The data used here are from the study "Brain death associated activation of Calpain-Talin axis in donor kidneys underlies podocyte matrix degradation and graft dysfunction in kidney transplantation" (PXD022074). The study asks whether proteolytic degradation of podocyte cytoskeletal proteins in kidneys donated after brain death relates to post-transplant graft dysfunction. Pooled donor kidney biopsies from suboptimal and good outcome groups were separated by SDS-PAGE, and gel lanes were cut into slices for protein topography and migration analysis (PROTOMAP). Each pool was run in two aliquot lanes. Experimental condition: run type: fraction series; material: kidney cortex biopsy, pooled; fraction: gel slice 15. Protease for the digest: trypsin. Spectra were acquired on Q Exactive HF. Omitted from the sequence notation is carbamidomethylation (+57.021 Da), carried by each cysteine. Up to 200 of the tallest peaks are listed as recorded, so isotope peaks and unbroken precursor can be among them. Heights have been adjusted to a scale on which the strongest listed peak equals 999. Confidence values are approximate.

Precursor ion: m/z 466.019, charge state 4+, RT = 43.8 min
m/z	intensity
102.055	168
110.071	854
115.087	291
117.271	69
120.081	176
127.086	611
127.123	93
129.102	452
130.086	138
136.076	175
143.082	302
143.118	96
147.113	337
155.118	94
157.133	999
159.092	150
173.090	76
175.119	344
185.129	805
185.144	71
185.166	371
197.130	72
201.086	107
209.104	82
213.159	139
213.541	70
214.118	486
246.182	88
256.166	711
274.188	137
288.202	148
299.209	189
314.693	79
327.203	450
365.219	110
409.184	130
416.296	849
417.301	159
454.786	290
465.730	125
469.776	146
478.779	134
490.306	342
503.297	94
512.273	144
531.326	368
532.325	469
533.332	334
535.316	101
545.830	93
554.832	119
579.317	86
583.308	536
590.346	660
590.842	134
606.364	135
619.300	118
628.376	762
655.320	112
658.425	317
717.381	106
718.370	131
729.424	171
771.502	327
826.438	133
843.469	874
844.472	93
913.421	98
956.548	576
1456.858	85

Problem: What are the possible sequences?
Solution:
* [Delta:H(2)C(2)]-KLDEAVAEAHLGKLNVK [probable, 85%]
* none of these [outside chance, 15%]

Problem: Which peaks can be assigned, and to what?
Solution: 147.113 [y_1] | 246.182 [y_2] | 658.425 [y_6] | 771.502 [y_7] | 454.786 [y_8++] | 490.306 [y_9++] | 327.203 [y_9+++] | 554.832 [y_10++] | 590.346 [y_11++] | 155.118 [b_1] | 512.273 [b_4] | 583.308 [b_5] | 129.102 [y_1-H2O] | 130.086 [y_1-NH3] | 545.830 [y_10-H2O++] | 365.219 [b_3-H2O] | 127.123 [a_1] | 299.209 [LGK internal] | 409.184 [AEAH internal] | 102.055 [Imm-E] | 110.071 [Imm-H]

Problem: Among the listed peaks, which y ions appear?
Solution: y1, y2, y6, y7, y8, y9, y10 and y11.